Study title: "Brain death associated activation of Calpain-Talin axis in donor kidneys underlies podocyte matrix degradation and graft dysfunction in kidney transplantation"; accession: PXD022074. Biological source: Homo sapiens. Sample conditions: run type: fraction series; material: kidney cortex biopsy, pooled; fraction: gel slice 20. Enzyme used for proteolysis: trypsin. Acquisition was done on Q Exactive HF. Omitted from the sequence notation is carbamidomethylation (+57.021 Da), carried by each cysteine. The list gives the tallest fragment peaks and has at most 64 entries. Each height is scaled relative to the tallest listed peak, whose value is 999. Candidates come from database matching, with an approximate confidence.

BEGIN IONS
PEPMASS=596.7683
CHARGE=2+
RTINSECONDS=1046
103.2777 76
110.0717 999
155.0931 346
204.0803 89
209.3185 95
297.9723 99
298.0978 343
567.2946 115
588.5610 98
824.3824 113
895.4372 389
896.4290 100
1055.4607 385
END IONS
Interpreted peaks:
567.2946 → y_5
895.4372 → y_8 +AEQ
1055.4607 → y_9 +C
298.0978 → b_2 +HC
110.0717 → H immonium
Peptide call: HCAEQPSHAR
Estimated probability: 0.90
Alternative assignments: -
Modifications: only the fixed ones; Chemical formula: C47H73N19O16S; Calculated monoisotopic mass: 1191.5203 Da; Error: +1.4 ppm; Intensity explained: 69%; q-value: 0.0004; Organism: Homo sapiens; Observed mass: 1191.522 Da; Residues the ladder does not order: A3-Q5, P6-R10